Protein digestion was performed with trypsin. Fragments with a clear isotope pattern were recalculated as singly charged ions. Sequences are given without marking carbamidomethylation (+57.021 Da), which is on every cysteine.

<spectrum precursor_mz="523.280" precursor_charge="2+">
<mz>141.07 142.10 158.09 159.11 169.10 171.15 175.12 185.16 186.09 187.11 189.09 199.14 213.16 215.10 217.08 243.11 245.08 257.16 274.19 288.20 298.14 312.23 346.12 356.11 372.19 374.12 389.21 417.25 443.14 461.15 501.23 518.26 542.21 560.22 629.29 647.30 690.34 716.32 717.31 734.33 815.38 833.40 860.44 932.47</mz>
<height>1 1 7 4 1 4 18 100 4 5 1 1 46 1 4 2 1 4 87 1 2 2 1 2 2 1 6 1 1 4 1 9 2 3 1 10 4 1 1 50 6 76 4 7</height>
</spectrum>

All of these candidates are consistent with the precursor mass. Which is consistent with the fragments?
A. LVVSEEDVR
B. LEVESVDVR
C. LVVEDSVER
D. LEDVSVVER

Option A: LVVSEEDVR. b and y ion matches: 10 for A, 4 for B, 6 for C and 2 for D.

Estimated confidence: secure
Ions assigned: y1 (175.12); y2 (274.19); y3 (389.21); y4 (518.26); y5 (647.30); y6 (734.33); y7 (833.40); y8 (932.47); b2 (213.16); b3 (312.23); y1-NH3 (158.09); y2-NH3 (257.16); y3-NH3 (372.19); y4-NH3 (501.23); y5-H2O (629.29); y6-H2O (716.32); y6-NH3 (717.31); y7-H2O (815.38); a2 (185.16); int(VS-CO) (159.11); int(VS-H2O) (169.10); int(VV-CO) (171.15); int(VS) (187.11); int(SE-CO) (189.09); int(VV) (199.14); int(DV) (215.10); int(SE) (217.08); int(ED) (245.08); int(SEE) (346.12); int(EED-H2O) (356.11); int(EED) (374.12); int(SEED) (461.15)